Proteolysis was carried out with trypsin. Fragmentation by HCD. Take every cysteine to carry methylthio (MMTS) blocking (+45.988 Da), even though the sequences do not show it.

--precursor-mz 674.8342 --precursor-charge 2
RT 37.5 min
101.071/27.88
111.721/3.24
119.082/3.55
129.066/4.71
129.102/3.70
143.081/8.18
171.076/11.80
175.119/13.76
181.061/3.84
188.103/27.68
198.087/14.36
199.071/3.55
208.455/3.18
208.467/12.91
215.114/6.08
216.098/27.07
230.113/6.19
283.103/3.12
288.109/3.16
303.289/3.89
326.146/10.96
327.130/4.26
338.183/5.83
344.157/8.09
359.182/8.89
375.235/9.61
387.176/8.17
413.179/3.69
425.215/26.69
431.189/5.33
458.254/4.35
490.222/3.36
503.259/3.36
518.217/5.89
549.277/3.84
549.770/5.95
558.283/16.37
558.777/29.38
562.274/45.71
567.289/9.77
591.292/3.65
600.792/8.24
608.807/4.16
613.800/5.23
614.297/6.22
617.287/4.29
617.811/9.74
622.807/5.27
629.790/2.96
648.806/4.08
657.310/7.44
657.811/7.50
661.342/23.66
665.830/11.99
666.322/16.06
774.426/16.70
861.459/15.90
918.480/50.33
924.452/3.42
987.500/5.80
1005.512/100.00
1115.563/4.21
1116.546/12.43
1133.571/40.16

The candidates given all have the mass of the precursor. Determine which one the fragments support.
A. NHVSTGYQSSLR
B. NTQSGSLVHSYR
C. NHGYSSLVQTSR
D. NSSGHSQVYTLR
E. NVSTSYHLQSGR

Candidate B: NTQSGSLVHSYR. Matched b and y fragment ions: 4 for A, 17 for B, 3 for C, 2 for D and 2 for E.

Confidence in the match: 0.99
Ion assignments: 101.071: imm. Q | 175.119: y1 | 188.103: a2 | 198.087: b2-H2O | 199.071: b2-NH3 | 216.098: b2 | 230.113: internal TQ | 326.146: b3-H2O | 327.130: b3-NH3 | 338.183: y2 | 344.157: b3 | 413.179: b4-H2O | 425.215: y3 | 431.189: b4 | 503.259: y9++ | 558.283: y10-H2O++ | 558.777: y10-NH3++ | 562.274: y4 | 567.289: y10++ | 608.807: y11-H2O++ | 617.811: y11++ | 661.342: y5 | 665.830: precursor-H2O++ | 666.322: precursor-NH3++ | 774.426: y6 | 861.459: y7 | 918.480: y8 | 924.452: b9 | 987.500: y9-H2O | 1005.512: y9 | 1115.563: y10-H2O | 1116.546: y10-NH3 | 1133.571: y10